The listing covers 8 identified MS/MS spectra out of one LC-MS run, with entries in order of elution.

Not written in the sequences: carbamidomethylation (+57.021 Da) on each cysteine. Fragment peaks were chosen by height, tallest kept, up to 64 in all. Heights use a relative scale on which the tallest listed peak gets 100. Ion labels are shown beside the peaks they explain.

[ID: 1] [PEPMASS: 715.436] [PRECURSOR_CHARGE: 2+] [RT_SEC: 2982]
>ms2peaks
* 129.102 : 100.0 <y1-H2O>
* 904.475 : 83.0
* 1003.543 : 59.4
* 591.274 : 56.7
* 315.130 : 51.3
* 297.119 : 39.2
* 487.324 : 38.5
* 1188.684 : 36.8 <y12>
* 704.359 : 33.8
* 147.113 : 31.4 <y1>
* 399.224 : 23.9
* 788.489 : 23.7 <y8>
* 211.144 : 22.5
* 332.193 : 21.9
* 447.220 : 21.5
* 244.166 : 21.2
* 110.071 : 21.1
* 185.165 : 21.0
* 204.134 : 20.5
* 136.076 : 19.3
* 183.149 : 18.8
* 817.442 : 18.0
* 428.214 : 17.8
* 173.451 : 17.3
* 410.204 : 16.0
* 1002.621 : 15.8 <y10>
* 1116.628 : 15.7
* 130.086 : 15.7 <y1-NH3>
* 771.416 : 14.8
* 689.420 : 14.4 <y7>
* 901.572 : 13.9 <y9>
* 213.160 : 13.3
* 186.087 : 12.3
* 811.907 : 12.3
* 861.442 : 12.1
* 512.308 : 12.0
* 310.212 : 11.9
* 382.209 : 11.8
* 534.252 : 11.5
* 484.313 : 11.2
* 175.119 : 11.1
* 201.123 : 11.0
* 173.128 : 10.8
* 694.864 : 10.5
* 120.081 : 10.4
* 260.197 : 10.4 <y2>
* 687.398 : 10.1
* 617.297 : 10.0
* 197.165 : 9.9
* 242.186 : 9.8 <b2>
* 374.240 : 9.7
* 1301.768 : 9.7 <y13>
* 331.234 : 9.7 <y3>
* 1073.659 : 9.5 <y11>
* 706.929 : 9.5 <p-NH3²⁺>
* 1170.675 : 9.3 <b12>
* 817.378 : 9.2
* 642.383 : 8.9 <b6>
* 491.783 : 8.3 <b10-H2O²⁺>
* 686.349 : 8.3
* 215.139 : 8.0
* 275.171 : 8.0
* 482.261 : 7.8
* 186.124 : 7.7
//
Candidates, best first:
1. KIDATIVSATVALK (prob. 0.99)
Elemental formula: C64H116N16O20 | Share of listed intensity explained: 27% | Protein: Outer membrane protein (SMUL_1271, A0AA86AMV4) | Protein's organism: Sulfurospirillum multivorans

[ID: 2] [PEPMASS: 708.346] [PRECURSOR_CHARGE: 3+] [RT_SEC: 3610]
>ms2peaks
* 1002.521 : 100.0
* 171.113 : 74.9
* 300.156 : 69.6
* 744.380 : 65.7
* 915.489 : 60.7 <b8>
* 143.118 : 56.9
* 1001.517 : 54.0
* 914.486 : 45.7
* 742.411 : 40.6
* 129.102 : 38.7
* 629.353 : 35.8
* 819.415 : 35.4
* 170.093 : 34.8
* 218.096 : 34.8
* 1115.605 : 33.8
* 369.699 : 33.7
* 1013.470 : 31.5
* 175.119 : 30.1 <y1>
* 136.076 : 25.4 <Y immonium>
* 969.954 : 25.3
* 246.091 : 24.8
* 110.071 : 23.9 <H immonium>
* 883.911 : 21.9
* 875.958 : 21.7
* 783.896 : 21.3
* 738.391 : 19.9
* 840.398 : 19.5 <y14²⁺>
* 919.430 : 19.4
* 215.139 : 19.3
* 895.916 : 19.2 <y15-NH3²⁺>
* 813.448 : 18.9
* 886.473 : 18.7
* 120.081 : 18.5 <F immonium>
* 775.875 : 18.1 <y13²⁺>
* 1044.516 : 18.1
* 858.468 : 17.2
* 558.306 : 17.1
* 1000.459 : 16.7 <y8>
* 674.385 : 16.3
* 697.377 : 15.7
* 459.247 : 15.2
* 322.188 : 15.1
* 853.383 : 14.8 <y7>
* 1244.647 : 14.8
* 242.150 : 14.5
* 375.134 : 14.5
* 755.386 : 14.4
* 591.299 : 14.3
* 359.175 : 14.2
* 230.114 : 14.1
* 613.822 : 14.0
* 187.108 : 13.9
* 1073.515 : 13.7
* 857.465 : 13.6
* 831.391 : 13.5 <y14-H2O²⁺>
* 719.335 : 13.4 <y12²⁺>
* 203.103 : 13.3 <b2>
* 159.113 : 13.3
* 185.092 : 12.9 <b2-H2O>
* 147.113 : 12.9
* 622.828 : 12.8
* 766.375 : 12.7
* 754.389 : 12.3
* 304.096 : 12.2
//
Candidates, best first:
1. TTLQELTQAHFGMTPEYR (prob. 0.90)
Elemental formula: C93H143N25O30S | Share of listed intensity explained: 18%

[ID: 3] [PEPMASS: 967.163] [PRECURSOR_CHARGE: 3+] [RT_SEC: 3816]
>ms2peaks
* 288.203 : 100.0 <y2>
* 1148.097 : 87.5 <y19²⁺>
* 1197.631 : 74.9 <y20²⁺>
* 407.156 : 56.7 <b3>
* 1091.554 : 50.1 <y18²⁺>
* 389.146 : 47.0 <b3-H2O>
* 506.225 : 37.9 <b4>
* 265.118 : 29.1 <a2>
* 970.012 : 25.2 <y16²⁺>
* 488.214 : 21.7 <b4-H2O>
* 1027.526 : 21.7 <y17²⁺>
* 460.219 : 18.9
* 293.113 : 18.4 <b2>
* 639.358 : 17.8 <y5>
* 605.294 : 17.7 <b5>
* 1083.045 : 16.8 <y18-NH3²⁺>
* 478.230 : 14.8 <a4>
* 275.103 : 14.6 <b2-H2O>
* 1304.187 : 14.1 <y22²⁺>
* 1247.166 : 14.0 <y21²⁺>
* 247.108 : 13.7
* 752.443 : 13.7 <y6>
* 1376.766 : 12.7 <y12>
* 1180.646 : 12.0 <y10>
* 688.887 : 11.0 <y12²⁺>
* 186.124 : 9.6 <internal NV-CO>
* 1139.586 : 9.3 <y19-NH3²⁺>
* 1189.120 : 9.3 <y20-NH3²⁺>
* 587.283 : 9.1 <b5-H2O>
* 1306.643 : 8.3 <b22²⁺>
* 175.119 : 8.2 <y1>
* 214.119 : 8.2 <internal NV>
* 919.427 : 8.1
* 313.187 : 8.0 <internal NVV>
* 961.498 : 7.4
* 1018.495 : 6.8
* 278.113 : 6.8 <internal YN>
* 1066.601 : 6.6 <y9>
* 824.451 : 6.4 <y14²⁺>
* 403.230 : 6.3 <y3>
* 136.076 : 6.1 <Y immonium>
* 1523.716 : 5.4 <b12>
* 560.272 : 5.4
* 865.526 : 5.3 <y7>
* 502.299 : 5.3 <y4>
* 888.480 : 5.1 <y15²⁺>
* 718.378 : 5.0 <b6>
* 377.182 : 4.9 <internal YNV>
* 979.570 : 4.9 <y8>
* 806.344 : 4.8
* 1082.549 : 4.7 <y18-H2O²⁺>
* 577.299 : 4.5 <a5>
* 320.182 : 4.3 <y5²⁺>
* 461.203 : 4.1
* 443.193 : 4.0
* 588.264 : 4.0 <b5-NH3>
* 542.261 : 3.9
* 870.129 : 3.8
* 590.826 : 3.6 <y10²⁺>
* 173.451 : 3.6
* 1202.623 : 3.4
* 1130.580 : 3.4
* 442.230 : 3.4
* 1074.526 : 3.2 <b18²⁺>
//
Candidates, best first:
1. EYNVVIQDYQRDPVNSNLLHVDLR (prob. 0.99)
Elemental formula: C127H199N37O41 | Share of listed intensity explained: 90%

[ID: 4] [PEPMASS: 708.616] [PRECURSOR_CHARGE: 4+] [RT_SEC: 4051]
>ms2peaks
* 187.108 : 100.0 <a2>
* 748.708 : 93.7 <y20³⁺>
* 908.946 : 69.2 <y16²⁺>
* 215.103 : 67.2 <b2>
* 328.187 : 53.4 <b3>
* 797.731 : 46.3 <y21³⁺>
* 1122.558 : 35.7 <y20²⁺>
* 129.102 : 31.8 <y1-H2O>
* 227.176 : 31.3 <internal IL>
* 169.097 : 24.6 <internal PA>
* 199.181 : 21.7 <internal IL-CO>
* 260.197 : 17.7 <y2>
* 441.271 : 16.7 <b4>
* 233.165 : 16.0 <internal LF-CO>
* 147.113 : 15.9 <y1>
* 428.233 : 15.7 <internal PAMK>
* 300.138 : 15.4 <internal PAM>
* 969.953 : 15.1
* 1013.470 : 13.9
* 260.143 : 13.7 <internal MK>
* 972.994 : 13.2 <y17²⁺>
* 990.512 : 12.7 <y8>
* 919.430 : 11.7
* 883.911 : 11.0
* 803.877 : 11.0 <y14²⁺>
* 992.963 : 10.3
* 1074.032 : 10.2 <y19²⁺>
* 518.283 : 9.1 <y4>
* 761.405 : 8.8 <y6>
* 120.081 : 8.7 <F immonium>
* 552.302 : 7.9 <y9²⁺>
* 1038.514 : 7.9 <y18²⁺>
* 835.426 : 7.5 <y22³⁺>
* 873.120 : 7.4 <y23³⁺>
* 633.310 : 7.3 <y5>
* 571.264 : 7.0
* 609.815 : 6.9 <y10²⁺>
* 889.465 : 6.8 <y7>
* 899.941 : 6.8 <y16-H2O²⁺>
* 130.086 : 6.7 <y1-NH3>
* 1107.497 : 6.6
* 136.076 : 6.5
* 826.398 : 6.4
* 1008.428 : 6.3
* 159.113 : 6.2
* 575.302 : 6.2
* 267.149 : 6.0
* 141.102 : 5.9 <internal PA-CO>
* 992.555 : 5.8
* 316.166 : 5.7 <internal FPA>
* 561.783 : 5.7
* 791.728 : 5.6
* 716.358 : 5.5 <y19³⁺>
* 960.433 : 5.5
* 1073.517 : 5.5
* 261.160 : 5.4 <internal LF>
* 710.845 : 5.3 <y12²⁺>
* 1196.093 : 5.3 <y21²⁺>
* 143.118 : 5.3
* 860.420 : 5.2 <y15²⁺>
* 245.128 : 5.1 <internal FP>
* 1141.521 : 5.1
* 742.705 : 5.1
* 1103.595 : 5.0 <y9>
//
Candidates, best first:
1. DVILFPAMKPLGESDDLTQKDEELK (prob. 0.99)
Elemental formula: C125H203N29O43S | Share of listed intensity explained: 85% | Protein: Lysine--tRNA ligase (lysS, A0AA86DXG0) | Protein's organism: Sulfurospirillum multivorans

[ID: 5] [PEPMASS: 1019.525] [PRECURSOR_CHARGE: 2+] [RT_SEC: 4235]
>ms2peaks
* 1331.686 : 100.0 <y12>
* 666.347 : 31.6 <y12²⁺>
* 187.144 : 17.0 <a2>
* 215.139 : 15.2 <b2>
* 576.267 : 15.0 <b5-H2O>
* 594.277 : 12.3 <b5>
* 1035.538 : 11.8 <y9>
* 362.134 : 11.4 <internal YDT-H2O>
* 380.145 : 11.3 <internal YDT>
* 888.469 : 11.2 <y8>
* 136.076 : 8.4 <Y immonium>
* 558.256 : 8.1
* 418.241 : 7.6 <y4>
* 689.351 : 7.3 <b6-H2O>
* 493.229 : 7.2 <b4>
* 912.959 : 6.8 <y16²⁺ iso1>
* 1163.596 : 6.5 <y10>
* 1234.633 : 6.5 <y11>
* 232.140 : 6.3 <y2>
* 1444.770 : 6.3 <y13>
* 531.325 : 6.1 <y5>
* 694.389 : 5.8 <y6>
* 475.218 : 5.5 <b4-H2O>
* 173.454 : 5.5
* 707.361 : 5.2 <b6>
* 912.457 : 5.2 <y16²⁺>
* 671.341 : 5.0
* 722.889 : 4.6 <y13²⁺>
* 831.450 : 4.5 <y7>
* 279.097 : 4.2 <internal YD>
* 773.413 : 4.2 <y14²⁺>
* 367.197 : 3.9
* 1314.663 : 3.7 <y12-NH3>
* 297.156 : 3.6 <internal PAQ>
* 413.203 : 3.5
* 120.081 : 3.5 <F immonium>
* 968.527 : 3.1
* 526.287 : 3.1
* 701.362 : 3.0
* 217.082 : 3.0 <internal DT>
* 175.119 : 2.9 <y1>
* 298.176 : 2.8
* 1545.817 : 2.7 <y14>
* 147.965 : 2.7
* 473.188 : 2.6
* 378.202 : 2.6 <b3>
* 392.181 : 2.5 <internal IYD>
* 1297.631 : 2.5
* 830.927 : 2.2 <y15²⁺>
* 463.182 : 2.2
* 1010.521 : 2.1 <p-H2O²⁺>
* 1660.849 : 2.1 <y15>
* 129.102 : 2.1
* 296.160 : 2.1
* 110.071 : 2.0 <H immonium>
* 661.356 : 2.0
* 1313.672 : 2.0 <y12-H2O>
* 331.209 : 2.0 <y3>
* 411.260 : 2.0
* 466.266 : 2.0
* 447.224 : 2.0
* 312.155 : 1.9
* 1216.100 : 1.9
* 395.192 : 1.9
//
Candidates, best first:
1. TIYDTLPAQFGHYLSVGR (prob. 0.99)
Elemental formula: C94H140N24O27 | Share of listed intensity explained: 85% | Protein: RNA pseudouridylate synthase (SMUL_0119, A0AA86AK71) | Protein's organism: Sulfurospirillum multivorans

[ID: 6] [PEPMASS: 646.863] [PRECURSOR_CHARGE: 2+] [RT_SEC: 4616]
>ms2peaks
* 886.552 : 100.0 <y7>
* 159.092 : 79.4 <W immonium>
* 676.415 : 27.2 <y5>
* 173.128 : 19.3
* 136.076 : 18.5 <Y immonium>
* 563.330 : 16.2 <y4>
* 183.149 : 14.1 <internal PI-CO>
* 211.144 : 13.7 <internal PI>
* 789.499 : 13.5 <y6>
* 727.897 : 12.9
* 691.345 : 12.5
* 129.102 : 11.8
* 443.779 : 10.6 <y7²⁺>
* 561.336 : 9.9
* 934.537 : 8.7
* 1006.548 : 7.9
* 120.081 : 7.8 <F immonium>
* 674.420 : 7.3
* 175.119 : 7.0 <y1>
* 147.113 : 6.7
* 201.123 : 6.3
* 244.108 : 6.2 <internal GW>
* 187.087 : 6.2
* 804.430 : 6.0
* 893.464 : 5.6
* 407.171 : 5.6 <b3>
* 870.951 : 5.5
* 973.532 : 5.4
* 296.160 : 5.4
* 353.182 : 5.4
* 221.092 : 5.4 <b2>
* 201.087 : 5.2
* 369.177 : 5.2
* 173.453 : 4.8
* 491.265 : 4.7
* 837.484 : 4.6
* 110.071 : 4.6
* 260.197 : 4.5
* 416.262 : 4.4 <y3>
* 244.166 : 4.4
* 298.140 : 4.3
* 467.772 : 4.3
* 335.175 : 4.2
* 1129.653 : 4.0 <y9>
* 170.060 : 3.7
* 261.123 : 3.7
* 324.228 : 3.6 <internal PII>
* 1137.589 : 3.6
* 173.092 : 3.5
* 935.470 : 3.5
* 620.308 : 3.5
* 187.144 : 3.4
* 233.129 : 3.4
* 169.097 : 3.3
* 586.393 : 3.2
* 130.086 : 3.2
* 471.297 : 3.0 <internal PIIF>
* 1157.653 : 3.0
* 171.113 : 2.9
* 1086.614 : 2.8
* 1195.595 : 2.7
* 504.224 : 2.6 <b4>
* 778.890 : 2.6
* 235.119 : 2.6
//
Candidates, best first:
1. YGWPIIFIQR (prob. 0.99)
Elemental formula: C65H93N15O13 | Share of listed intensity explained: 58% | Protein: Membrane protein (SMUL_1054, A0AA86AKA4) | Protein's organism: Sulfurospirillum multivorans

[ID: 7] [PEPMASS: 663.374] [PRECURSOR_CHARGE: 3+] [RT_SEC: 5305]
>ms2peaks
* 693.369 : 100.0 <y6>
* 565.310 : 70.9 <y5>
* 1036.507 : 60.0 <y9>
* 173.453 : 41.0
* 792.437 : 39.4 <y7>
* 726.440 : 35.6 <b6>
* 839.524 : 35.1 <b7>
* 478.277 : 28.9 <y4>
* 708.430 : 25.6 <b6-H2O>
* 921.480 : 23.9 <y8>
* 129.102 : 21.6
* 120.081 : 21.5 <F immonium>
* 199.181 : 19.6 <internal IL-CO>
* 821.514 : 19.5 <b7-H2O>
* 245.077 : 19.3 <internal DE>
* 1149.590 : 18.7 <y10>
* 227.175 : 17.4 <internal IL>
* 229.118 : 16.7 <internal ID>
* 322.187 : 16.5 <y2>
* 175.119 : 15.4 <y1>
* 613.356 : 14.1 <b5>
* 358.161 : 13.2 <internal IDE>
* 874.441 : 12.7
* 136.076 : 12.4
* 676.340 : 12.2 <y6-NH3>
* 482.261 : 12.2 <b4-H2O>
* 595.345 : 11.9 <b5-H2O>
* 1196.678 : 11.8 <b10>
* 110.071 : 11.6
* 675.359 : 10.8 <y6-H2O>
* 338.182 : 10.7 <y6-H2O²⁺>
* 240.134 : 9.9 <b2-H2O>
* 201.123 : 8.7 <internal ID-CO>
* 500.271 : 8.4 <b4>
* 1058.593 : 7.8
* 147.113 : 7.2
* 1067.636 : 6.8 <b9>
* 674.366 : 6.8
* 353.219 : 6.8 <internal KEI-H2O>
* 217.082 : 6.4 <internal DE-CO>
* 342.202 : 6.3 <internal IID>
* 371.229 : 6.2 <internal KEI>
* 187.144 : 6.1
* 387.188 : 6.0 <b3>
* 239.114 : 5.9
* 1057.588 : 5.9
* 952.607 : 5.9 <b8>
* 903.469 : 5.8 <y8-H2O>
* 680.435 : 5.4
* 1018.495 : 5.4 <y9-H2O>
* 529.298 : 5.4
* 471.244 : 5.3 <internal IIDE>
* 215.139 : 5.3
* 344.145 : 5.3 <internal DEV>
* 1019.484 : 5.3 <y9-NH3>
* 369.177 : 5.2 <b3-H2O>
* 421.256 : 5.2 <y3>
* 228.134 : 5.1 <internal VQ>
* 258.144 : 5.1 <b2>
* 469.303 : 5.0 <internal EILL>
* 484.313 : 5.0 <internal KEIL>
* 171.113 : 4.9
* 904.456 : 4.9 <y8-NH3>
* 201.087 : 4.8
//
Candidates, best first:
1. EKEILLIIDEVQSGVFR (prob. 0.99)
Elemental formula: C90H150N22O28 | Share of listed intensity explained: 83% | Protein: Acetylornithine aminotransferase (argD, A0AA86AKJ2) | Protein's organism: Sulfurospirillum multivorans

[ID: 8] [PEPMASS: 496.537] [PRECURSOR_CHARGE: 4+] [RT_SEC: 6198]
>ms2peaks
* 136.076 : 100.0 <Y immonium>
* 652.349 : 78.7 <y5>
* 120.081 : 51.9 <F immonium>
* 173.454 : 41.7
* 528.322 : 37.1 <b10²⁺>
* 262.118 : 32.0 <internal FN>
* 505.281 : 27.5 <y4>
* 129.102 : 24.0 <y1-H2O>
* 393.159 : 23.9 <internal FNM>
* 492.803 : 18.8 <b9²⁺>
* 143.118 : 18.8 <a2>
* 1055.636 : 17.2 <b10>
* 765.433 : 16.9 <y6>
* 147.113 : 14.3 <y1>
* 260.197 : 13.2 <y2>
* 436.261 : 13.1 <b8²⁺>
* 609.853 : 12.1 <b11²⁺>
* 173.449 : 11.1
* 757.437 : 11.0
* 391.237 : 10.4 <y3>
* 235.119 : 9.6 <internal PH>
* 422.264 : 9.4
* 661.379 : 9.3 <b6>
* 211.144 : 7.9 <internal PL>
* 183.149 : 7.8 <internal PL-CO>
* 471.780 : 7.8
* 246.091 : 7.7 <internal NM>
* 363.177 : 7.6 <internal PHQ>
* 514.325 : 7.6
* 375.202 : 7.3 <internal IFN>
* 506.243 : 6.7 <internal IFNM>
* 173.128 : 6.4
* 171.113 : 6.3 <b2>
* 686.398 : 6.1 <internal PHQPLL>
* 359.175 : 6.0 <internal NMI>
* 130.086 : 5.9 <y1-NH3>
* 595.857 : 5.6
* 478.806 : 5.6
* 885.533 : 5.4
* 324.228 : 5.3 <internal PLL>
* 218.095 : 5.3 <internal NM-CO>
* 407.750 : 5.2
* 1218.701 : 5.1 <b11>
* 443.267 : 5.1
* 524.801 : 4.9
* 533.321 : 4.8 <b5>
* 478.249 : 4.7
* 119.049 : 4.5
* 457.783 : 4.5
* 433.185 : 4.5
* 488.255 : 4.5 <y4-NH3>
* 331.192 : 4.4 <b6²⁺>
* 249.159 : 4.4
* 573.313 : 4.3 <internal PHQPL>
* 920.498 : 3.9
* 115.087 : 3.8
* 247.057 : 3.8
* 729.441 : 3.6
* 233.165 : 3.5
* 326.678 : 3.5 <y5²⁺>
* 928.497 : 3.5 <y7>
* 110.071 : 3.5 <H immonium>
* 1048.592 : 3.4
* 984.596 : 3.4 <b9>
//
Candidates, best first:
1. GLKPHQPLLAYIFNMIK (prob. 0.99)
Elemental formula: C95H151N23O21S | Share of listed intensity explained: 79%

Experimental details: Organisms in this study: Sulfurospirillum multivorans and Sulfurospirillum cavolei NBRC 109482. Enzyme: trypsin. Acquisition: HCD on Orbitrap Fusion.